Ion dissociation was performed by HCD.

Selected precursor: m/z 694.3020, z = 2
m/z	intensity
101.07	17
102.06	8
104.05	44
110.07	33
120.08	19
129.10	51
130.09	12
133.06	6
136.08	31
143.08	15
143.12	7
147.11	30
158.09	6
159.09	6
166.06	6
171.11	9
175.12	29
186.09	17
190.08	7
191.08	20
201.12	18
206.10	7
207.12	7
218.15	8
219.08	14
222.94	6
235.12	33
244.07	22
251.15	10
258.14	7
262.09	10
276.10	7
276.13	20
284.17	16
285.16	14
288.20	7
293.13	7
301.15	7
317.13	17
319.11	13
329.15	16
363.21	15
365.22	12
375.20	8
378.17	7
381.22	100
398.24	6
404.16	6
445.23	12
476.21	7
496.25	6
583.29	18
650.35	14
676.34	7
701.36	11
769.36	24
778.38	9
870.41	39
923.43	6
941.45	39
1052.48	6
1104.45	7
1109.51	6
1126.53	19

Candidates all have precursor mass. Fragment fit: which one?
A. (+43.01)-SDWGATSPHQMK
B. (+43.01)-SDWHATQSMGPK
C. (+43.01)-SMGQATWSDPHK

Which one? C, (+43.01)-SMGQATWSDPHK.

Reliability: 90%
Peak labels: {"381.22": "y3", "129.10": "y1-H2O", "104.05": "immonium M", "941.45": "y8", "870.41": "y7", "235.12": "int(PH)", "110.07": "immonium H", "147.11": "y1", "769.36": "y6", "244.07": "b2-H2O", "1126.53": "y10", "583.29": "y5", "186.09": "int(GQ)", "101.07": "immonium Q", "317.13": "int(MGQ)", "284.17": "y2", "363.21": "y3-H2O", "319.11": "b3", "130.09": "y1-NH3", "262.09": "b2", "301.15": "int(QAT)", "1104.45": "b10", "207.12": "int(PH-CO)", "496.25": "y4", "158.09": "int(GQ-CO)", "159.09": "immonium W", "1052.48": "y9-NH3"}